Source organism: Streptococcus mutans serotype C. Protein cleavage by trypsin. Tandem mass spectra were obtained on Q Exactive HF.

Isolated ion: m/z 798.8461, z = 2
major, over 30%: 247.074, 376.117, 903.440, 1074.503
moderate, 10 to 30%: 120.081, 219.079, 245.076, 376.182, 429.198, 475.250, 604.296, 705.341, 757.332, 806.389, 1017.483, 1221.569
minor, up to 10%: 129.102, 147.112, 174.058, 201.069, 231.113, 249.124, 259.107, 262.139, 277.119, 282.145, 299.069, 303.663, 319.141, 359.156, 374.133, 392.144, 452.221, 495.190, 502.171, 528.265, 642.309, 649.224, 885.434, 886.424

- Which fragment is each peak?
  120.08 -> immonium F, 129.10 -> y1-H2O, 147.11 -> y1, 219.08 -> a2, 245.08 -> internal-DE, 247.07 -> b2, 249.12 -> internal-EF-CO, 259.11 -> internal-EF-H2O, 262.14 -> y2, 277.12 -> internal-EF, 319.14 -> internal-FGN, 359.16 -> y3-NH3, 374.13 -> internal-DEF-H2O, 376.12 -> b3, 376.18 -> y3, 392.14 -> internal-DEF, 429.20 -> internal-PTTE, 452.22 -> y8²⁺, 475.25 -> y4, 528.27 -> internal-PTTEV, 604.30 -> y5, 642.31 -> internal-PTTEVN, 705.34 -> y6, 806.39 -> y7, 885.43 -> y8-H2O, 903.44 -> y8, 1017.48 -> y9, 1074.50 -> y10, 1221.57 -> y11

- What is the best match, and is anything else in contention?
  MDEFGNPTTEVNDK
Confidence in the match: confident, 99%

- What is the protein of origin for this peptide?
  Glutamine synthetase (glnA, A0AAX1K149), residues 141 to 154.